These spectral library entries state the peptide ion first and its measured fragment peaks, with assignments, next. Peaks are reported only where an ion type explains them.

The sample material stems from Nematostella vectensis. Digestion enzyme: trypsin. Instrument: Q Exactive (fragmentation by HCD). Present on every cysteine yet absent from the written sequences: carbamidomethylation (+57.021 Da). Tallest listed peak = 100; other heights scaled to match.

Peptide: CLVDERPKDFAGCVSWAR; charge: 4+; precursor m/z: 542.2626
159.092,"13" (imm. W)
175.119,"32" (y1)
187.107,"7" (int. VS)
246.127,"78" (a2)
246.156,"14" (y2)
274.121,"39" (b2)
373.191,"12" (b3)
432.236,"29" (y3)
488.215,"6" (b4)
501.255,"5" (y4-H2O)
519.268,"100" (y4)
560.279,"6" (y14³⁺)
618.337,"31" (y5)
773.366,"5" (b6)
778.363,"7" (y6)
835.381,"12" (y7)
Estimated confidence: firm

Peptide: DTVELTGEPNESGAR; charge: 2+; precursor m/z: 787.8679
175.119,"6" (y1)
189.086,"4" (a2)
199.071,"8" (b2-H2O)
201.123,"6" (int. TV)
215.139,"6" (int. LT)
217.081,"17" (b2)
229.118,"21" (int. VE)
298.140,"40" (b3-H2O)
316.151,"6" (b3)
390.211,"15" (y4)
445.193,"32" (b4)
659.317,"4" (b6)
730.346,"100" (y7)
859.386,"20" (y8)
916.408,"79" (y9)
1017.456,"83" (y10)
1130.537,"32" (y11)
1259.602,"8" (y12)
Estimated confidence: firm

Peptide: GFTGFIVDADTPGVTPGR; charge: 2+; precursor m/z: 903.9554
175.119,"19" (y1)
177.102,"12" (a2)
205.098,"16" (b2)
233.166,"5" (int. FI-CO)
258.145,"13" (int. GVT)
261.160,"5" (int. FI)
288.134,"14" (b3-H2O)
306.145,"25" (b3)
318.183,"11" (int. GFI)
329.193,"58" (y3)
345.155,"18" (b4-H2O)
363.165,"14" (b4)
419.229,"5" (int. TGFI)
430.241,"57" (y4)
482.239,"21" (a5)
492.225,"18" (b5-H2O)
510.233,"29" (b5)
595.325,"12" (a6)
605.313,"9" (b6-H2O)
623.321,"6" (b6)
683.383,"72" (y7)
784.430,"71" (y8)
899.458,"35" (y9)
970.492,"40" (y10)
1085.520,"79" (y11)
1166.579,"11" (y12-H2O)
1184.590,"100" (y12)
1297.679,"47" (y13)
1444.747,"5" (y14)
Estimated confidence: firm

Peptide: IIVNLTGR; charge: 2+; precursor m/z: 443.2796
72.081,"13" (imm. V)
86.097,"100" (imm. L/I)
158.093,"1" (y1-NH3)
175.120,"4" (y1)
185.165,"4" (int. IV-CO)
197.128,"5" (int. LT-H2O)
199.180,"76" (a2)
213.159,"2" (int. IV)
214.119,"5" (int. VN)
215.141,"1" (int. LT)
227.175,"32" (b2)
232.141,"3" (y2)
316.162,"2" (y3-NH3)
333.187,"8" (y3)
446.272,"7" (y4)
560.315,"23" (y5)
642.358,"1" (y6-NH3)
659.383,"46" (y6)
772.464,"4" (y7)
Estimated confidence: firm

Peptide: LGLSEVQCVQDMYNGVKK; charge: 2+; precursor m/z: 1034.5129
147.113,"13" (y1)
171.113,"12" (b2)
201.123,"11" (int. LS)
217.081,"21" (int. SE)
275.207,"50" (y2)
284.196,"15" (b3)
312.155,"8" (int. LSE-H2O)
316.149,"21" (int. SEV)
330.165,"15" (int. LSE)
371.227,"8" (b4)
387.187,"19" (int. GLSE)
431.299,"34" (y4)
472.275,"25" (a5)
482.261,"33" (b5-H2O)
500.269,"33" (b5)
545.340,"41" (y5)
571.345,"28" (a6)
581.331,"27" (b6-H2O)
599.340,"34" (b6)
708.403,"39" (y6)
709.390,"20" (b7-H2O)
727.395,"18" (b7)
784.875,"13" (y13²⁺)
785.380,"18" (y13²⁺ 13C)
839.444,"54" (y7)
884.407,"12" (y15-NH3²⁺)
887.429,"13" (b8)
892.922,"34" (y15²⁺)
949.465,"12" (y16²⁺)
954.470,"50" (y8)
977.969,"18" (y17²⁺)
986.496,"15" (b9)
1025.498,"38" (parent-H2O²⁺)
1025.997,"62" (parent-NH3²⁺)
1065.501,"26" (y9-NH3)
1082.530,"70" (y9)
1181.602,"49" (y10)
1229.585,"14" (b11)
1230.581,"17" (b11 13C)
1324.606,"23" (y11-NH3)
1341.624,"100" (y11)
1451.673,"16" (y12-H2O)
1452.670,"61" (y12-NH3)
1469.685,"93" (y12)
1568.748,"59" (y13)
1697.780,"15" (y14)
1784.846,"10" (y15)
Estimated confidence: firm